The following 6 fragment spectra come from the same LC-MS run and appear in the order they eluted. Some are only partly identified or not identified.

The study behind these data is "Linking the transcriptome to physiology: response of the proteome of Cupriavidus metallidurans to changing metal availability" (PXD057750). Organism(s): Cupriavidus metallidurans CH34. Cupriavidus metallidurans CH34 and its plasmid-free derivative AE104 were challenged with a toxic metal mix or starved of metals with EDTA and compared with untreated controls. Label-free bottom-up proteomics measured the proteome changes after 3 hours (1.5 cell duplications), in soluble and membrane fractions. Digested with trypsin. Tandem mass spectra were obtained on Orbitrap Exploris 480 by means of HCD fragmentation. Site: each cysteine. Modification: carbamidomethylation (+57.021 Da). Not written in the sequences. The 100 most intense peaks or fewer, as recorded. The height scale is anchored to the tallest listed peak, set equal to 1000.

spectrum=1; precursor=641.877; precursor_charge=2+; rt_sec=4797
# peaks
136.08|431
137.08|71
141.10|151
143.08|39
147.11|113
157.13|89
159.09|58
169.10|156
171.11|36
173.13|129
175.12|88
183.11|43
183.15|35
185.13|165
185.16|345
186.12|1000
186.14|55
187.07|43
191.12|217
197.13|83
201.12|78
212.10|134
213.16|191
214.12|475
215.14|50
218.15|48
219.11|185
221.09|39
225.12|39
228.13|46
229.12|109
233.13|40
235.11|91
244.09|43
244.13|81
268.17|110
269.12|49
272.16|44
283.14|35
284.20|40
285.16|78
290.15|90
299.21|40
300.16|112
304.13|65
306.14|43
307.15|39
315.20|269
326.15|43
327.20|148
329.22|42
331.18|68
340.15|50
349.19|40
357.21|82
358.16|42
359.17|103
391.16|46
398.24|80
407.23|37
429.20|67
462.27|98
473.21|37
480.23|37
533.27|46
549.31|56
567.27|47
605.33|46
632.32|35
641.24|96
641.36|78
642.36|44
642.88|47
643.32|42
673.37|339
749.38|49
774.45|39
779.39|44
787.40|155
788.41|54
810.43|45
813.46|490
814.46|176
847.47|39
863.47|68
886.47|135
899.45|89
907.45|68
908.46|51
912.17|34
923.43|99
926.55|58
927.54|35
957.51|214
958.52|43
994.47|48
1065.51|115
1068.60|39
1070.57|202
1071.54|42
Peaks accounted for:
* 175.12 = y_1 +R
* 813.46 = y_8
* 407.23 = y_8++
* 926.55 = y_9 +L
* 1068.60 = y_11 +AA
* 215.14 = b_2 +LT
* 357.21 = b_4 +AA
* 197.13 = b_2-H2O
* 268.17 = b_3-H2O
* 329.22 = a_4
* 814.46 = y_8 13C
Putative IDs:
1) LTAALPTAIANAR [35%]
2) none of these [65%]
Observed mass: 1281.739 Da
Probable second peptide in the scan: AFAAGADISMMAK, 2+, precursor 642.31. Ions: y_1 147.11, y_2 218.15, b_2 219.11, b_3 290.15, y_3 349.19, y_4 480.23, y_5 567.27, y_9 923.43, y_10 994.47, y_11 1065.51

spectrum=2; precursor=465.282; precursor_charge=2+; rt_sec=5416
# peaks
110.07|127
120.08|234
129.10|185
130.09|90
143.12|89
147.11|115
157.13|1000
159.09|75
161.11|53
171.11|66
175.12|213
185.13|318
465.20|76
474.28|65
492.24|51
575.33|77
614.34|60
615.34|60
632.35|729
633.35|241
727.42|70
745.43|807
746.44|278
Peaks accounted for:
* 175.12 = y_1 +R
* 474.28 = y_3 +WL
* 575.33 = y_4 +T
* 632.35 = y_5 +G
* 745.43 = y_6 +I
* 185.13 = b_2 +AI
* 614.34 = y_5-H2O
* 727.42 = y_6-H2O
* 157.13 = a_2
* 143.12 = int IG-CO
* 171.11 = int IG
* 159.09 = immonium W
* 633.35 = y_5 13C
* 746.44 = y_6 13C
Putative IDs:
1) AIIGTWLR [95%]
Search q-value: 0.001; Protein match: Tyrosine-based site-specific recombinase (int, Q1LK88); Protein positions: 230-237; Observed mass: 928.549 Da

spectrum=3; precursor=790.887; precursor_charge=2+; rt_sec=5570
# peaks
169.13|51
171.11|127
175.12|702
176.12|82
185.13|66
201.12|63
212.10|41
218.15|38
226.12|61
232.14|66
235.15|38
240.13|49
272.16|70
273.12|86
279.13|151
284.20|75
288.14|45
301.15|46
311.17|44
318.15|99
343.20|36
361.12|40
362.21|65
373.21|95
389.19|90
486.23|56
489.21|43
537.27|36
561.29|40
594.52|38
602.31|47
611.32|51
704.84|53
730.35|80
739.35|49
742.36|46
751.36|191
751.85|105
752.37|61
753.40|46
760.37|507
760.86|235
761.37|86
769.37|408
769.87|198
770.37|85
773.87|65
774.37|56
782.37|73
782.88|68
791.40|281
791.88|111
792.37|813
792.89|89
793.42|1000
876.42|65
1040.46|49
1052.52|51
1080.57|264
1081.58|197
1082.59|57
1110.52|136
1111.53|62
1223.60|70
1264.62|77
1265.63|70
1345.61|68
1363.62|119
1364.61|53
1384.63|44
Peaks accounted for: no ion series assigned
Putative IDs: no confident match
Observed mass: 1579.759 Da

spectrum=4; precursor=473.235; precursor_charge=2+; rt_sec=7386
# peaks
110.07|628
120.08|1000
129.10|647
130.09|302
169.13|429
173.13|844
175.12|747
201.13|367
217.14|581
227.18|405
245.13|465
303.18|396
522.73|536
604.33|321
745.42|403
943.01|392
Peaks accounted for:
* 175.12 = y_1 +R
* 303.18 = y_2 +Q
* 201.13 = b_2 +LS
* 173.13 = a_2
Putative IDs:
1) LSPSEEQR [30%]
2) none of these [70%]
Observed mass: 944.455 Da

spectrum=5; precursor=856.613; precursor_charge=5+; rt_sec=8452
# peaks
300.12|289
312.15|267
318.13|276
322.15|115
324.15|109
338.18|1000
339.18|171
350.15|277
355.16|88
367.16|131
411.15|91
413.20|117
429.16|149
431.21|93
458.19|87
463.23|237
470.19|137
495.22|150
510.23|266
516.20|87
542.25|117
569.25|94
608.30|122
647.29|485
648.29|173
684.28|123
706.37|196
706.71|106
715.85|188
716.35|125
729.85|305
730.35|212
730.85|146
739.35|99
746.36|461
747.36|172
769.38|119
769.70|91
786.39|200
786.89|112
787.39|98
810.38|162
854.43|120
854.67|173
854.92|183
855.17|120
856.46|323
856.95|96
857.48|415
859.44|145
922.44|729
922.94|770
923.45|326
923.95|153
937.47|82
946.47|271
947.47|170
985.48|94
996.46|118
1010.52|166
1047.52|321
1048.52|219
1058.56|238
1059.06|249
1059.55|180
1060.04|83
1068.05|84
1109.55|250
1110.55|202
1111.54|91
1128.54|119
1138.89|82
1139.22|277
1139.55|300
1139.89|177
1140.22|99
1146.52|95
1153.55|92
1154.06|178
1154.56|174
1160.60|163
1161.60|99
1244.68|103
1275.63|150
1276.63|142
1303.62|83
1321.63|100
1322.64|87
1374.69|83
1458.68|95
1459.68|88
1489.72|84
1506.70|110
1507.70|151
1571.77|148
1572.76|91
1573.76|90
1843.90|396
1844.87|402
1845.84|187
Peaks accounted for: no ion series assigned
Putative IDs: unassigned
Observed mass: 4278.029 Da

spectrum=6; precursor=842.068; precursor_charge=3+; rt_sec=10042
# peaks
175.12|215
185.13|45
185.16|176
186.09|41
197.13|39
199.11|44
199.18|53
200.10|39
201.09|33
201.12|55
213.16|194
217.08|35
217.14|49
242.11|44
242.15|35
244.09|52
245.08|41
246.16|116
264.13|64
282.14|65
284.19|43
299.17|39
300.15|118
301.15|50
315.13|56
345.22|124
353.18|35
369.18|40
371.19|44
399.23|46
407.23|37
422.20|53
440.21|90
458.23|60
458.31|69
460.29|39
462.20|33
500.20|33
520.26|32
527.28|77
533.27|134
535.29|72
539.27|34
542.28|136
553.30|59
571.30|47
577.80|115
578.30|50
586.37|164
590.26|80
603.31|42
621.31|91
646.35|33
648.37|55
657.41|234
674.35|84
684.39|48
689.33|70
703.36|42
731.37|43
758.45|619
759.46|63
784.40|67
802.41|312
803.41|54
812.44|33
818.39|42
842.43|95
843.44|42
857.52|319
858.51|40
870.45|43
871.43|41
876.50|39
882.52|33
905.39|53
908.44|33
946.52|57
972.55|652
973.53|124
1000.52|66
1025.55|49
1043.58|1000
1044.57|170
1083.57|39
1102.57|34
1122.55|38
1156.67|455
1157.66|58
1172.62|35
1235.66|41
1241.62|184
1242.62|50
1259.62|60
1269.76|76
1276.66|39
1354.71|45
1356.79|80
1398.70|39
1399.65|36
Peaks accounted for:
* 407.23 = y_3 +M(+15.99)LK
* 535.29 = y_4 +Q
* 648.37 = y_5 +L
* 946.52 = y_8 +ANI
* 1276.66 = y_11 +GCI
* 245.08 = b_2 +DE
* 217.08 = a_2
Putative IDs:
1) DEPTADDLYEVGCIANILQM(+15.99)LK [35%]
2) none of these [65%]
Observed mass: 2523.182 Da